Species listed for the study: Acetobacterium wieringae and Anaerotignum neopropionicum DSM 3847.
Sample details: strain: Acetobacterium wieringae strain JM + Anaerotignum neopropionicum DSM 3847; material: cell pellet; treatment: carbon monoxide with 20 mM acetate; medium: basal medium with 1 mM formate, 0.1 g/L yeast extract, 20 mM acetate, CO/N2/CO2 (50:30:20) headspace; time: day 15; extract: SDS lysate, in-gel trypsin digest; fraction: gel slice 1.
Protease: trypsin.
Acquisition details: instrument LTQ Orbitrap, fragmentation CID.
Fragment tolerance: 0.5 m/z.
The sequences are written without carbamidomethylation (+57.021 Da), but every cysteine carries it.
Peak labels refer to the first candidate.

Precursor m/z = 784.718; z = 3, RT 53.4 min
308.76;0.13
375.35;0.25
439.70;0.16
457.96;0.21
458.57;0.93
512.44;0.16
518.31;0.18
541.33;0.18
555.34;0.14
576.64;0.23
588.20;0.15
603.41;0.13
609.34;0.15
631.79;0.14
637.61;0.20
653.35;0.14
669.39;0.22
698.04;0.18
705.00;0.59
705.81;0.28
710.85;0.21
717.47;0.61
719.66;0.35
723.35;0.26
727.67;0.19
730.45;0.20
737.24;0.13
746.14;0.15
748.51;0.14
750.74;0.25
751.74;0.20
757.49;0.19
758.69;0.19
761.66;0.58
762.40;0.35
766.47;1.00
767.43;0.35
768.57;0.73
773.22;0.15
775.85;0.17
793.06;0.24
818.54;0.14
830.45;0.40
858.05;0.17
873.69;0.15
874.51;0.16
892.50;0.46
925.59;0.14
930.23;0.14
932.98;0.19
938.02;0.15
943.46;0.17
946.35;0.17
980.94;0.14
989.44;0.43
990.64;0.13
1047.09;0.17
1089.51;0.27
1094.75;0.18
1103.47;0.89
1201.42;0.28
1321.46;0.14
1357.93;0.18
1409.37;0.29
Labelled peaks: 375.35 y3; 576.64 b11²⁺; 603.41 y5; 717.47 y6; 761.66 b15²⁺; 818.54 b16²⁺; 830.45 y7; 892.50 b9; 925.59 y8-H2O; 932.98 b18²⁺; 943.46 y8; 989.44 b19²⁺; 1047.09 b20²⁺; 1103.47 b21²⁺ or y21²⁺
Peptide call: M(ox)ASADETAVIM(ox)ADALLNDLDLK
Estimated probability: 0.90
Not ruled out: none
Modified residues: oxidation on M1 and oxidation on M11
Molecular formula: C98H166N24O38S2
Calculated monoisotopic mass: 2351.1236 Da
Explained intensity: 28%
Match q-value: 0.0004
Residues whose order the peaks leave open: M1-V9, I10-M11, A12-A14, L21-K22